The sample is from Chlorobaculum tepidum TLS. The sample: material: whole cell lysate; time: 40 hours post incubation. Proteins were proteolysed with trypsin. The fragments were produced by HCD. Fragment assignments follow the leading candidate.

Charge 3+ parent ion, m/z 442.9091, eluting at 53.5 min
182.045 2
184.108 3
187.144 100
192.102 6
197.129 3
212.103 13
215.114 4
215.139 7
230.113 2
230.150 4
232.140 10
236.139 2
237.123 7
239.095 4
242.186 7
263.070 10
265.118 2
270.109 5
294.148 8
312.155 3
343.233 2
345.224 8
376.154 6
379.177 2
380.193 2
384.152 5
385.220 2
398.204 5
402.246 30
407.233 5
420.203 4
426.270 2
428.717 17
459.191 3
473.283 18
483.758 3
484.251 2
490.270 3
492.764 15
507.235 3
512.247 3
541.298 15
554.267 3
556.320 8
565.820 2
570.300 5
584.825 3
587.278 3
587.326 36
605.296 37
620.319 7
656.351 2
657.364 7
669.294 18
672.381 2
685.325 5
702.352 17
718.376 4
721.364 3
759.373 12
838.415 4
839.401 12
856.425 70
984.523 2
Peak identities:
232.140  y2 +GR
345.224  y3 +L
402.246  y4 +G
473.283  y5 +A
587.326  y6 +N
702.352  y7 +N(deam)
759.373  y8 +G
380.193  y8^2+
856.425  y9 +P
428.717  y9^2+
984.523  y10 +K
492.764  y10^2+
584.825  y12^2+ +AI
230.113  b3 +GTA
215.114  y2-17
385.220  y4-17
570.300  y6-17
685.325  y7-17
839.401  y9-17
420.203  y9-17^2+
484.251  y10-17^2+
212.103  b3-18
242.186  internal-IK
270.109  internal-PGN(deam)
384.152  internal-PGN(deam)N
398.204  internal-KPGN(deam)
Best match: GTAIKPGN(deam)NAGLGR
Estimated probability: 98%
PTMs: deamidation on N8
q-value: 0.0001
Protein: Large ribosomal subunit protein bL27 (rpmA, Q8KCB7)
Location: 42-55
Organism: Chlorobaculum tepidum
Order taken from the database: G1-T2, G13-R14